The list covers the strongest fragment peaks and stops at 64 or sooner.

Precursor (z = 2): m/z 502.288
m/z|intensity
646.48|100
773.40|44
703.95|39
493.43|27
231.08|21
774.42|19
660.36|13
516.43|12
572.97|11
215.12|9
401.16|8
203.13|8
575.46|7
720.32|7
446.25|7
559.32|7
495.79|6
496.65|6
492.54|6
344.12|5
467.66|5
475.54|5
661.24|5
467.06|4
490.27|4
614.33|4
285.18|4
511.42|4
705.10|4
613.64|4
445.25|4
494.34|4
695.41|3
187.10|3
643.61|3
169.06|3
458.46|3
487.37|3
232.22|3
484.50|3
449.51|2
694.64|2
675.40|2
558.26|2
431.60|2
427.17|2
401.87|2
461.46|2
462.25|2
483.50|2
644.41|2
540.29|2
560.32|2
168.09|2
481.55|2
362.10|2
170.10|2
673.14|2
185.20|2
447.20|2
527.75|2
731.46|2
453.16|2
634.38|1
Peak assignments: 446.25 [y4]; 559.32 [y5]; 660.36 [y6]; 773.40 [y7]; 231.08 [b2]; 344.12 [b3]; 445.25 [b4]; 558.26 [b5]; 427.17 [b4-H2O]; 540.29 [b5-H2O]; 203.13 [a2]; 493.43 [parent-H2O^2]; 447.20 [y4 iso1]; 560.32 [y5 iso1]; 661.24 [y6 iso1]; 774.42 [y7 iso1]
Possible identities:
#1 TELTLN[Deamidated]ALK | 98%
Chemical formula: C44H78N10O16; Calculated monoisotopic mass: 1002.5597 Da; Intensity explained: 35%; Backbone bonds with an ion: 4 of 8; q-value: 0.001; Precursor neutral mass: 1002.561 Da; Order taken from the database: T1-E2, N6-K9

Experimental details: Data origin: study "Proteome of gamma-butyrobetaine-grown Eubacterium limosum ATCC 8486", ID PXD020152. The biological source of the sample is Eubacterium limosum. Sample conditions: strain: ATCC 8486; genome: CP019962.1; material: cells; treatment: gamma-butyrobetaine as growth substrate; dose: 50 mM; medium: defined anaerobic low salt medium. Proteolysis: trypsin. Instrument: Orbitrap Fusion. Fragment masses are of low resolution, good to about 0.5 m/z.